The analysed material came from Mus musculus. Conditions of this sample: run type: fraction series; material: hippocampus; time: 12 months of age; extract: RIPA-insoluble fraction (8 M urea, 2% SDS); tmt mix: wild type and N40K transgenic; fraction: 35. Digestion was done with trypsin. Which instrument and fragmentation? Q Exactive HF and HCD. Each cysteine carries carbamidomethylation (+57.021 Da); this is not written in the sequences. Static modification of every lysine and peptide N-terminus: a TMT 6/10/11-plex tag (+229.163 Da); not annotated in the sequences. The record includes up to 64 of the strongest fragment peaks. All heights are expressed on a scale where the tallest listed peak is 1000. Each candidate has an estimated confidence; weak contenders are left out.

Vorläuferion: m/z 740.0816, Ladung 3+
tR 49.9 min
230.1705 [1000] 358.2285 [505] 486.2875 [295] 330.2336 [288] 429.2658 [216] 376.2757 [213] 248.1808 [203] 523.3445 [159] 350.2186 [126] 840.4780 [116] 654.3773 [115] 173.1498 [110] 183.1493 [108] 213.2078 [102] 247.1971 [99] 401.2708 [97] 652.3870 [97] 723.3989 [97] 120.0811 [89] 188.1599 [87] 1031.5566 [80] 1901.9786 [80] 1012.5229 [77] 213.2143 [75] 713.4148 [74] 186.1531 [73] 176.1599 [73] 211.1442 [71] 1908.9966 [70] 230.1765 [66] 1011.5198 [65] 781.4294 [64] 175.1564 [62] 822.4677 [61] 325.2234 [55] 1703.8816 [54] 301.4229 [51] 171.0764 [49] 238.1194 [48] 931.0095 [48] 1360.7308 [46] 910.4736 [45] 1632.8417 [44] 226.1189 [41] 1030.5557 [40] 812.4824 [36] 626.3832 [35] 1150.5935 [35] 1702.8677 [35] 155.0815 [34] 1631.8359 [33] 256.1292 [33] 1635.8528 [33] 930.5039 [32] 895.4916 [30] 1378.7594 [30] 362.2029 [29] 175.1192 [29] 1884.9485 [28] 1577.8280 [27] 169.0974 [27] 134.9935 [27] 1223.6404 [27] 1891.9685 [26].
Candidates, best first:
* QAGPASVPLRTEEEFK via the M+1 peak | 0.85
Modifications: only the fixed ones | Elemental formula: C93[13C]8H163N23[15N]2O30 | Explained intensity: 67% | Cleavages seen: 11 of 15 | Measured neutral mass: 2217.223 Da (M+1 peak) | Residues whose order the peaks leave open: P4-A5, S6-V7, P8-R10
Fragment annotation: Imm-F 120.0811, internal GP 155.0815, internal PA 169.0974, internal PL-CO 183.1493, internal PL 211.1442, internal AGP 226.1189, cleaved tag 230.1705, internal PAS-H2O 238.1194, internal PAS 256.1292, a(1) 330.2336, b(1) 358.2285, y(1) 376.2757, a(2) 401.2708, b(2) 429.2658, b(3) 486.2875, y(2) 523.3445, a(5) 626.3832, y(3) 652.3870, b(5) 654.3773, b(6)-H2O 723.3989, y(4) 781.4294, a(7) 812.4824, b(7)-H2O 822.4677, b(7) 840.4780, y(5) 910.4736, y(15)++ 930.5039, y(15)++ M+1 931.0095, y(6) 1011.5198, y(6) M+1 1012.5229, y(7)-NH3 1150.5935, y(9)-NH3 1360.7308